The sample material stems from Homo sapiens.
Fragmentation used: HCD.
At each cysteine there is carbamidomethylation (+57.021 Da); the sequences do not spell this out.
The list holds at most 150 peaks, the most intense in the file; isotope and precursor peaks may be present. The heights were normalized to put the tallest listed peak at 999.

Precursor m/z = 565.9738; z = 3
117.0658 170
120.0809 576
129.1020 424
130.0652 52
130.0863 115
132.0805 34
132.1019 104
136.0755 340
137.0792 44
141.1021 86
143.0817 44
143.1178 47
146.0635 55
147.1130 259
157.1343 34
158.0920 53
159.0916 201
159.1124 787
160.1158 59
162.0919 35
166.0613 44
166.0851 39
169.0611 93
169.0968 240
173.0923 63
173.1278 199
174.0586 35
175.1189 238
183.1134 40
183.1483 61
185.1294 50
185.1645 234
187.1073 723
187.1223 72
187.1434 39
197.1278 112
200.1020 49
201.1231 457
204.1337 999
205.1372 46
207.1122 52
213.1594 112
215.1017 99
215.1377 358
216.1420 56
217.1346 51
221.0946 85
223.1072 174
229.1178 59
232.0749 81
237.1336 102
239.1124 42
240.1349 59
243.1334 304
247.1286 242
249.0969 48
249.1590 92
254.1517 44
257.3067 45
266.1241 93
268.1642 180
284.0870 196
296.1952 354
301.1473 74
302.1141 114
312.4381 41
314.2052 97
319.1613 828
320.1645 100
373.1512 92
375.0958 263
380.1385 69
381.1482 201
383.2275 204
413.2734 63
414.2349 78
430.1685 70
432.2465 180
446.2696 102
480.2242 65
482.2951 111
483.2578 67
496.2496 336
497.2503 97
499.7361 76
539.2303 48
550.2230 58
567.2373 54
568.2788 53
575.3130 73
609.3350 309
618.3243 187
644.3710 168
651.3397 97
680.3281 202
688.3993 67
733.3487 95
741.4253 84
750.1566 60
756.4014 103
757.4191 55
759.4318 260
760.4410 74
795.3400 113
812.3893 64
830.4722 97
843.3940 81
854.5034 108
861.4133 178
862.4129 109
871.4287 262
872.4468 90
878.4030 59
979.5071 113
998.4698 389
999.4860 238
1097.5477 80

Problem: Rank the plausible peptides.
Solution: VSVLTVVHQDWLN(+0.98)GK
Estimated confidence: high
Other contenders: none

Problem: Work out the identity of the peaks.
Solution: y2 at 204.1337 | y3 at 319.1613 | a2 at 159.1124 | b2 at 187.1073 | y1-18 at 129.1020 | y8 at 998.4698 | internal VLT-18 at 296.1952 | y1 at 147.1130 | b2-18 at 169.0968 | W immonium at 159.0916 | y5 at 618.3243 | b3-18 at 268.1642 | y4 at 432.2465 | y7 at 861.4133 | y1-17 at 130.0863 | b5-18 at 482.2951 | y7 isotope at 862.4129 | y3 isotope at 320.1645 | internal VLT at 314.2052 | y6 at 733.3487 | y7-18 at 843.3940 | y9 at 1097.5477 | y4-18 at 414.2349 | y8(2+) at 499.7361 | y5-17(2+) at 301.1473 | internal VLTV at 413.2734 | a2 isotope at 160.1158 | y2 isotope at 205.1372

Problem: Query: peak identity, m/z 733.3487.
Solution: The signal at m/z 733.3487 corresponds to y6, namely the last 6 residues (DWLNGK), charge 1+.

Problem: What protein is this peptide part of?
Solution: Immunoglobulin heavy constant gamma 2 (IGHG2, P01859), residues 182 to 196.

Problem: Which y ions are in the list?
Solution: y1, y2, y3, y4, y5, y6, y7, y8 and y9.

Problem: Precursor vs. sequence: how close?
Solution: Calculated m/z: 565.9737; error: +0.2 ppm.